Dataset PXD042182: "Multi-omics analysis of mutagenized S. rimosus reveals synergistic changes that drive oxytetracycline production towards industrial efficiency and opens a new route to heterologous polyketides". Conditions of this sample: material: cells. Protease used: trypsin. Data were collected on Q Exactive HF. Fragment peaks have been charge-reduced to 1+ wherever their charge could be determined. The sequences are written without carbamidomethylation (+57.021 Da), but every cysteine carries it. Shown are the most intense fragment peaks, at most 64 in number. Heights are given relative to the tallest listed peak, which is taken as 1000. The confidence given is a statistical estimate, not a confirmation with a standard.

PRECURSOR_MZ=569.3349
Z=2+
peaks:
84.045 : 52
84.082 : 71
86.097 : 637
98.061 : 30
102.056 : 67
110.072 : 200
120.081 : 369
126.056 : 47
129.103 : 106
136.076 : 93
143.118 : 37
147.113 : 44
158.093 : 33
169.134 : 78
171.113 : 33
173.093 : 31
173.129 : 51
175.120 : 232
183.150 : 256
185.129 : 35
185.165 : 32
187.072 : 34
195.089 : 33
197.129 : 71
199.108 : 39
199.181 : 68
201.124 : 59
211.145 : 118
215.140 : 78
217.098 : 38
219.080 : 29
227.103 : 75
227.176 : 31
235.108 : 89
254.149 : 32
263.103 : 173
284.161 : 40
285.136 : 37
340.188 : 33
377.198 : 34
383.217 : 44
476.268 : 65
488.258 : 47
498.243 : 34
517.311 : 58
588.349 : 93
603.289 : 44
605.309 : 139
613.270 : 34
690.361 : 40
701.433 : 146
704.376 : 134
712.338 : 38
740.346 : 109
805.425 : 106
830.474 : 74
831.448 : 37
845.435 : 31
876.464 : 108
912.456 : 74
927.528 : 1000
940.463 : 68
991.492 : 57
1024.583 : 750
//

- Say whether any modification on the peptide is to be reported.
  No, none.

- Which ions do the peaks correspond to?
  m/z 84.045: imm. E-H2O
m/z 86.097: imm. L/I
m/z 102.056: imm. E
m/z 158.093: y1-NH3
m/z 175.120: y1
m/z 183.150: a2
m/z 185.129: int. LA
m/z 199.108: int. PE-CO
m/z 211.145: b2
m/z 227.103: int. PE
m/z 340.188: int. PEL
m/z 517.311: y5
m/z 588.349: y6
m/z 701.433: y7
m/z 830.474: y8
m/z 927.528: y9
m/z 1024.583: y10

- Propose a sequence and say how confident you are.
  LPPELASAALR, 99%

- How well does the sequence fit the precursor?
  Taking 569.3350 as the calculated m/z, the error equals -0.1 ppm.

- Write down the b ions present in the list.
  b2.

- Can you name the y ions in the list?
  y1, y5, y6, y7, y8, y9 and y10.

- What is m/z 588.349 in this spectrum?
  The peak at m/z 588.349 is the ion y6, which here means the last 6 residues (ASAALR), charge 1+.